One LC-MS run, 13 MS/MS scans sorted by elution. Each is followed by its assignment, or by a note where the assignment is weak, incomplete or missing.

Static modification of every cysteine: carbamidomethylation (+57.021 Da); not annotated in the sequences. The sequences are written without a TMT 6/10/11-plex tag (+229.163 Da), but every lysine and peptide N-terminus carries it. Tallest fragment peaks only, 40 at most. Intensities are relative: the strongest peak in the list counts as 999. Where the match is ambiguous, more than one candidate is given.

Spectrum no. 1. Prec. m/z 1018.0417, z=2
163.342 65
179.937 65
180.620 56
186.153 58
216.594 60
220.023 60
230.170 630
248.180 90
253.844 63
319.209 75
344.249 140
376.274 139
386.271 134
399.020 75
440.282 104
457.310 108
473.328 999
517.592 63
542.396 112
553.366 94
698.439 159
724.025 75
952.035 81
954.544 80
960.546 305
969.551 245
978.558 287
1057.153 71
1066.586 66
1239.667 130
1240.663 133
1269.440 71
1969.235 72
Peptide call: RALPNNTSSS[Phospho]PQPK (prob. 65%) / RALPNNTSS[Phospho]SPQPK (prob. 10%) / RALPNNT[Phospho]SSSPQPK (prob. 10%)
Same sequence; the site is what is uncertain.
Source protein: Cellular tumor antigen p53 (TP53, P04637)
Species: Homo sapiens
Explained peaks for the leading candidate:
- 473.328: y2+
- 230.170: whole tag
- 978.558: b7-H2O+
- 698.439: y4+
- 376.274: y1+
- 386.271: b1+
- 1240.663: b10-H3PO4+ 13C
- 1239.667: b10-H3PO4+
- 542.396: a3+
- 457.310: b2+
- 440.282: b2-NH3+
- 553.366: b3-NH3+
- 1066.586: b8-NH3+

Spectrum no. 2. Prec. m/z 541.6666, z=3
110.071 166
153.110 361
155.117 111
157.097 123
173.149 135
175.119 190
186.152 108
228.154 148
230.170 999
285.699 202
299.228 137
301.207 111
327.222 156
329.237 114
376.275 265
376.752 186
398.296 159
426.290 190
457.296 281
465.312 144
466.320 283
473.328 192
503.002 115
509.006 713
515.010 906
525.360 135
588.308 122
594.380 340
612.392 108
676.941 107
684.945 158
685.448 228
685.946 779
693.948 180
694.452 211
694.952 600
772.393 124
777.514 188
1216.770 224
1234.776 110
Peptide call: VPVSKT[Phospho]PK (prob. 60%) / VPVS[Phospho]KTPK (prob. 40%)
Same sequence; the site is what is uncertain.
Source protein: Probable helicase senataxin (SETX, Q7Z333)
Species: Homo sapiens
Explained peaks for the leading candidate:
- 230.170: whole tag
- 509.006: prec-H3PO4+++
- 594.380: b4-H2O+
- 376.275: y1+
- 473.328: y2+
- 426.290: b2+
- 398.296: a2+
- 525.360: b3+
- 329.237: b1+
- 612.392: b4+

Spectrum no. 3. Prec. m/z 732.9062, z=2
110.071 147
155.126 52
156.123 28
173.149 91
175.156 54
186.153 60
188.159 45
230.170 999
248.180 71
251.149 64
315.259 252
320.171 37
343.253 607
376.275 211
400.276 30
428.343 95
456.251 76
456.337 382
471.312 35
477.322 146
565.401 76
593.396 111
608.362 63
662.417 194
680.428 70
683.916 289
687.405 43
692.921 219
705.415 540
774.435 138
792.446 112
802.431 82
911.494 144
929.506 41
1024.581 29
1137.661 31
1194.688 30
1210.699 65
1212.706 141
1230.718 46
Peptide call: LLHS[Phospho]PMTK (prob. 99%)
Source protein: Guanine nucleotide-binding protein-like 3-like protein (GNL3L, Q9NVN8)
Species: Homo sapiens
Explained peaks:
- 230.170: whole tag
- 343.253: b1+
- 705.415: y4+
- 456.337: b2+
- 683.916: prec-H3PO4++
- 315.259: a1+
- 376.275: y1+
- 662.417: b4-H3PO4+
- 110.071: imm(H)
- 477.322: y2+
- 911.494: y6-H3PO4+
- 774.435: y5-H3PO4+
- 593.396: b3+
- 428.343: a2+
- 456.251: y6-H3PO4++
- 565.401: a3+
- 251.149: int LH
- 608.362: y3+
- 687.405: y4-H2O+
- 1024.581: y7-H3PO4+

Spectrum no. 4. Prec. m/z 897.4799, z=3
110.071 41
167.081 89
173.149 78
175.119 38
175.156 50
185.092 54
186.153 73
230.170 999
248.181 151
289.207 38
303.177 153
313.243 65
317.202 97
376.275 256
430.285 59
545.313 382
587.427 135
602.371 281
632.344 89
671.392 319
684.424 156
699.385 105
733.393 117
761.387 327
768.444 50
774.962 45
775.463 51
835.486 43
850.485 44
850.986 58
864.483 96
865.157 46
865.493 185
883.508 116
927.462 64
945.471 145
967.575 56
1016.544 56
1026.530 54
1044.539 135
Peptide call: SLDSEPSVPSAAKPPS[Phospho]PEK (prob. 99%)
Source protein: Pogo transposable element with ZNF domain (POGZ, Q7Z3K3)
Species: Homo sapiens
Explained peaks:
- 230.170: whole tag
- 545.313: b3+
- 761.387: b5+
- 671.392: y4-H3PO4+
- 602.371: y3+
- 376.275: y1+
- 865.493: y6-H3PO4+
- 684.424: int PSAAK
- 945.471: b7+
- 1044.539: b8+
- 733.393: a5+
- 317.202: b1+
- 864.483: b13++
- 167.081: int PS-H2O
- 632.344: b4+
- 927.462: b7-H2O+
- 430.285: b2+
- 1016.544: a8+
- 185.092: int PS
- 1026.530: b8-H2O+
- 775.463: y11-H3PO4++ 13C
- 768.444: y5-H3PO4+
- 774.962: y11-H3PO4++
- 289.207: a1+

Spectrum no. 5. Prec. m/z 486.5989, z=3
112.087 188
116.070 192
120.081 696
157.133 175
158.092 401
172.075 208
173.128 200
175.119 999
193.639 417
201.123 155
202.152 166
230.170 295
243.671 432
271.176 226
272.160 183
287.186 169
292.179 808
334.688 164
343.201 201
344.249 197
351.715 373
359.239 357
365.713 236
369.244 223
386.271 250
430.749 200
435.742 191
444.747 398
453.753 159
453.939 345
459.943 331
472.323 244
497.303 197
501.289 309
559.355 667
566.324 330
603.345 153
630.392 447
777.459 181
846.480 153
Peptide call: RQS[Phospho]FASLALR (prob. 99%)
Source protein: Ankyrin-3 (ANK3, Q12955)
Species: Homo sapiens
Explained peaks:
- 175.119: y1+
- 292.179: b3-H3PO4++
- 120.081: imm(F)
- 559.355: y5+
- 630.392: y6+
- 193.639: b1++
- 158.092: y1-NH3+
- 444.747: b6-H3PO4++
- 359.239: y3+
- 453.939: prec-H3PO4+++
- 501.289: b7-H3PO4++
- 230.170: whole tag
- 386.271: b1+
- 472.323: y4+
- 365.713: b4-H3PO4++
- 271.176: y2-NH3+
- 173.128: int SL-CO
- 497.303: b2-NH3+
- 112.087: imm(R-NH3)
- 272.160: int ASL
- 777.459: y7+
- 201.123: int SL
- 846.480: y8-H3PO4+

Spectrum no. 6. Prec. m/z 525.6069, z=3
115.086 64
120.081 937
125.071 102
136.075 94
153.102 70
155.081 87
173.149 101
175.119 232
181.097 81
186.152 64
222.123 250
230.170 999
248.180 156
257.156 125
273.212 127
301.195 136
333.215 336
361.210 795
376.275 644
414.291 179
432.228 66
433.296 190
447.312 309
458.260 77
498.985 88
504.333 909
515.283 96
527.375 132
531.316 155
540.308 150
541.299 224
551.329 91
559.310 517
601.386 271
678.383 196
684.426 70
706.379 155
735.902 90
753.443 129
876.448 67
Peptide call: MPTFST[Phospho]PGAK (prob. 80%) / MPTFS[Phospho]TPGAK (prob. 20%)
Same sequence; the site is what is uncertain.
Source protein: Neuroblast differentiation-associated protein AHNAK (AHNAK, Q09666)
Species: Homo sapiens
Explained peaks for the leading candidate:
- 230.170: whole tag
- 120.081: imm(F)
- 504.333: y3+
- 361.210: b1+
- 376.275: y1+
- 559.310: b3+
- 333.215: a1+
- 447.312: y2+
- 601.386: y4+
- 541.299: b3-H2O+
- 678.383: a4+
- 706.379: b4+
- 531.316: a3+
- 301.195: y4++
- 155.081: int PG
- 458.260: b2+
- 684.426: y5-H3PO4+
- 876.448: b6-H3PO4+

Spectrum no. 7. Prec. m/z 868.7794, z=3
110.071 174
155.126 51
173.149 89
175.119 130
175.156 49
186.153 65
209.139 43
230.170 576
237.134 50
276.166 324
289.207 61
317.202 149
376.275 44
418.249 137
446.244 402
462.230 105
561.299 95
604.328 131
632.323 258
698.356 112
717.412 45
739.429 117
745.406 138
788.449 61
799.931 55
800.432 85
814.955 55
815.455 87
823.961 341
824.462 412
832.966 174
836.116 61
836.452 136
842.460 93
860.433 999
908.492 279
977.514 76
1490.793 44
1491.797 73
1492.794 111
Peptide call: SEWLDPSQKS[Phospho]PLHVGETR (prob. 90%) / SEWLDPS[Phospho]QKSPLHVGETR (prob. 5%)
Same sequence; the site is what is uncertain.
Source protein: Transcription intermediary factor 1-alpha (TRIM24, O15164)
Species: Homo sapiens
Explained peaks for the leading candidate:
- 860.433: b5+
- 230.170: whole tag
- 824.462: y13-H3PO4++ 13C
- 446.244: b2+
- 823.961: y13-H3PO4++
- 276.166: y2+
- 908.492: y8+
- 632.323: b3+
- 110.071: imm(H)
- 317.202: b1+
- 745.406: b4+
- 418.249: a2+
- 836.452: prec-H3PO4+++ 13C
- 604.328: a3+
- 175.119: y1+
- 698.356: y6+
- 462.230: y4+
- 561.299: y5+
- 800.432: b10-H3PO4++ 13C
- 977.514: y9-H3PO4+
- 289.207: a1+
- 836.116: prec-H3PO4+++
- 799.931: b10-H3PO4++
- 237.134: int HV
- 717.412: a4+
- 209.139: int HV-CO

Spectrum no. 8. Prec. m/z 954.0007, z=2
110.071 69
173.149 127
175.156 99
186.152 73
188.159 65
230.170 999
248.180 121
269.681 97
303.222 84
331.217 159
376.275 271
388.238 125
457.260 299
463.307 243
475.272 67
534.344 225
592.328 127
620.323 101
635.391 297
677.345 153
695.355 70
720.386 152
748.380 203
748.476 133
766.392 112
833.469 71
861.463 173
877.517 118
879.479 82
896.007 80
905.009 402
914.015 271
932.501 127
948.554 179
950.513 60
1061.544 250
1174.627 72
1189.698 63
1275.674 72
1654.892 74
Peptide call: TGS[Phospho]YGALAEITASK (prob. 99%)
Source protein: Protein phosphatase 1 regulatory subunit 12A (PPP1R12A, O14974)
Species: Homo sapiens
Explained peaks:
- 230.170: whole tag
- 905.009: prec-H3PO4++
- 457.260: b3-H3PO4+
- 635.391: y4+
- 376.275: y1+
- 1061.544: b9-H3PO4+
- 463.307: y2+
- 534.344: y3+
- 748.380: b6-H3PO4+
- 948.554: y7+
- 861.463: b7-H3PO4+
- 331.217: b1+
- 677.345: b5-H3PO4+
- 748.476: y5+
- 932.501: b8-H3PO4+
- 388.238: b2+
- 877.517: y6+
- 620.323: b4-H3PO4+
- 303.222: a1+
- 1275.674: b11-H3PO4+
- 1174.627: b10-H3PO4+
- 1189.698: y10+

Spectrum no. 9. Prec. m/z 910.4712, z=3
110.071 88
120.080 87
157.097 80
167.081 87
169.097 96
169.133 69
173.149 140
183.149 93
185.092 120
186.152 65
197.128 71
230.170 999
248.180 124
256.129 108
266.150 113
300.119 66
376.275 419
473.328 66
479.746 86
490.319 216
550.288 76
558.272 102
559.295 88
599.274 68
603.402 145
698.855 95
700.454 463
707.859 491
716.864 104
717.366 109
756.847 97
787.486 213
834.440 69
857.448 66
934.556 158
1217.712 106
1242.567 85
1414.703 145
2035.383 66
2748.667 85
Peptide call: SGS[Phospho]DRNSAILSDPSVFSPLNK (prob. 30%) / S[Phospho]GSDRNSAILSDPSVFSPLNK (prob. 30%) / SGSDRNS[Phospho]AILSDPSVFSPLNK (prob. 25%)
Same sequence; the site is what is uncertain.
Source protein: Histone-lysine N-methyltransferase 2A (KMT2A, Q03164)
Species: Homo sapiens
Explained peaks for the leading candidate:
- 230.170: whole tag
- 707.859: b12-H3PO4++
- 700.454: y4+
- 376.275: y1+
- 490.319: y2+
- 787.486: y5+
- 934.556: y6+
- 1414.703: b12-H3PO4+
- 603.402: y3+
- 185.092: int PS
- 1217.712: y9+
- 558.272: b4-H3PO4+
- 756.847: b12++
- 120.080: imm(F)
- 167.081: int PS-H2O
- 157.097: int PS-CO
- 550.288: b9-H3PO4++
- 599.274: b9++
- 300.119: int SDP

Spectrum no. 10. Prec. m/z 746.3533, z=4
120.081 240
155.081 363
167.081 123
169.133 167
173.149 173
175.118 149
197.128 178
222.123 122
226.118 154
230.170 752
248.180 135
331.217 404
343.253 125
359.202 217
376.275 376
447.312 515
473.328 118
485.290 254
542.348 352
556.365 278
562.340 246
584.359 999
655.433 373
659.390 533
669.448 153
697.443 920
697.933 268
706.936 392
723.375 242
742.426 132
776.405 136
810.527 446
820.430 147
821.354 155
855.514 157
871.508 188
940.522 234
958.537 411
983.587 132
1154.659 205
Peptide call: TPGVLLPGAGGAAGFGM[Oxidation]TS[Phospho]PPPPTS[Phospho]PSR (prob. 65%) / TPGVLLPGAGGAAGFGM[Oxidation]T[Phospho]SPPPPTS[Phospho]PSR (prob. 15%) / TPGVLLPGAGGAAGFGM[Oxidation]TS[Phospho]PPPPT[Phospho]SPSR (prob. 10%)
Same sequence; the site is what is uncertain.
Explained peaks for the leading candidate:
- 584.359: b4+
- 697.443: b5+
- 230.170: whole tag
- 810.527: b6+
- 331.217: b1+
- 556.365: a4+
- 485.290: b3+
- 723.375: y7-H3PO4+
- 120.081: imm(F)
- 359.202: y3+
- 821.354: y7+
- 226.118: int PGA
- 669.448: a5+
- 175.118: y1+
- 820.430: y8-H3PO4+

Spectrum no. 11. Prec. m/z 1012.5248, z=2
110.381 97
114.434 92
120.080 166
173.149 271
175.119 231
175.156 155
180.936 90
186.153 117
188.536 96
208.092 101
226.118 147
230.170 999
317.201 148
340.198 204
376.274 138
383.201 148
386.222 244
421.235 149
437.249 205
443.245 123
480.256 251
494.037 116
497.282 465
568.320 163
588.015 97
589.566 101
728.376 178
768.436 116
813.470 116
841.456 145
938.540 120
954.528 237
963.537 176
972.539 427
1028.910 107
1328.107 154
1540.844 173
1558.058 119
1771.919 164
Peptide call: SS[Phospho]GPTSLFAVTVAPPGAR (prob. 90%)
Source protein: Heterogeneous nuclear ribonucleoprotein U (HNRNPU, Q00839)
Species: Homo sapiens
Explained peaks:
- 230.170: whole tag
- 497.282: y5+
- 480.256: y5-NH3+
- 386.222: b2-H3PO4+
- 175.119: y1+
- 728.376: b6-H3PO4+
- 963.537: prec-H3PO4++
- 1540.844: y16+
- 120.080: imm(F)
- 568.320: y6+
- 317.201: b1+
- 383.201: y4-NH3+
- 226.118: int PGA
- 841.456: b7-H3PO4+
- 443.245: b3-H3PO4+
- 938.540: y10+
- 768.436: y8+

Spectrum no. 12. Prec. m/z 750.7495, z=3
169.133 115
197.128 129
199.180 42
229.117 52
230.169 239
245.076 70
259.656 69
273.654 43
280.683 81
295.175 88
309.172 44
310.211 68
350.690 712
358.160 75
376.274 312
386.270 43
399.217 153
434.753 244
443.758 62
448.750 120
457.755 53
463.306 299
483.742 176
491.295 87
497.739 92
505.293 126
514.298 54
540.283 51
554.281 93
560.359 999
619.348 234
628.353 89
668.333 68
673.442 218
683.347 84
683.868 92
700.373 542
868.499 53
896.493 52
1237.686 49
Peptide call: RCAT[Phospho]PVIIDEILPSK (prob. 99%)
Source protein: Targeting protein for Xklp2 (TPX2, Q9ULW0)
Species: Homo sapiens
Explained peaks:
- 560.359: y3+
- 350.690: b4-H3PO4++
- 700.373: b4-H3PO4+
- 376.274: y1+
- 463.306: y2+
- 230.169: whole tag
- 619.348: b9-H3PO4++
- 673.442: y4+
- 399.217: b5-H3PO4++
- 197.128: int PV
- 505.293: b7-H3PO4++
- 448.750: b6-H3PO4++
- 169.133: int PV-CO
- 554.281: b7++
- 683.868: b10-H3PO4++
- 497.739: b6++
- 280.683: y3++
- 358.160: int IDE
- 245.076: int DE
- 668.333: b9++
- 310.211: int PVI
- 896.493: b6-H3PO4+
- 229.117: int ID
- 1237.686: b9-H3PO4+
- 309.172: b3++
- 386.270: b1+
- 273.654: b2++

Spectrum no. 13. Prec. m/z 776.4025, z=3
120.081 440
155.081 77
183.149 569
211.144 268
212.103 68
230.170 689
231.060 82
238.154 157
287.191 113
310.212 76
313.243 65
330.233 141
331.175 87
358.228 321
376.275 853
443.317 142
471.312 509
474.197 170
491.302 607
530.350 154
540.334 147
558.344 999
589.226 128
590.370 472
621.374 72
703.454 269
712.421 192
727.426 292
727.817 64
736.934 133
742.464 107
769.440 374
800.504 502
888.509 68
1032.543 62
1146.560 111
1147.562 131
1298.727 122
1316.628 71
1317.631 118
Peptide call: GALSPGGFDDS[Phospho]TLPLVDK (prob. 65%) / GALSPGGFDDST[Phospho]LPLVDK (prob. 35%)
Same sequence; the site is what is uncertain.
Source protein: Splicing regulator ARVCF (ARVCF, O00192)
Species: Homo sapiens
Explained peaks for the leading candidate:
- 558.344: b4+
- 376.275: y1+
- 230.170: whole tag
- 491.302: y2+
- 183.149: int LP-CO
- 471.312: b3+
- 800.504: y5+
- 590.370: y3+
- 120.081: imm(F)
- 769.440: b7+
- 358.228: b2+
- 703.454: y4+
- 211.144: int LP
- 712.421: b6+
- 474.197: int PGGFD
- 530.350: a4+
- 540.334: b4-H2O+
- 443.317: a3+
- 330.233: a2+
- 1147.562: b10+ 13C
- 589.226: int PGGFDD
- 287.191: b1+
- 1146.560: b10+
- 231.060: int DD
- 155.081: int PG
- 310.212: int PLV
- 1316.628: b12-H3PO4+
- 212.103: int PGG

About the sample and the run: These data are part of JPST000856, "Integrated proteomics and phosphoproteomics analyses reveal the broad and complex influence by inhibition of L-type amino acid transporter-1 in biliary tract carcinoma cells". Source organism: Homo sapiens. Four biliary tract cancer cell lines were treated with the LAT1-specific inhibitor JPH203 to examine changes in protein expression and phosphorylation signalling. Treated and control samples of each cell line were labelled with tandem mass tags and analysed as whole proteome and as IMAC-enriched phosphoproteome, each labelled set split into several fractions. Recorded for this sample: strain: HuCCT1; material: biliary tract cancer cells; extract: IMAC phosphopeptide enrichment. Peptides were generated by digestion with trypsin. Acquisition was done on Q Exactive.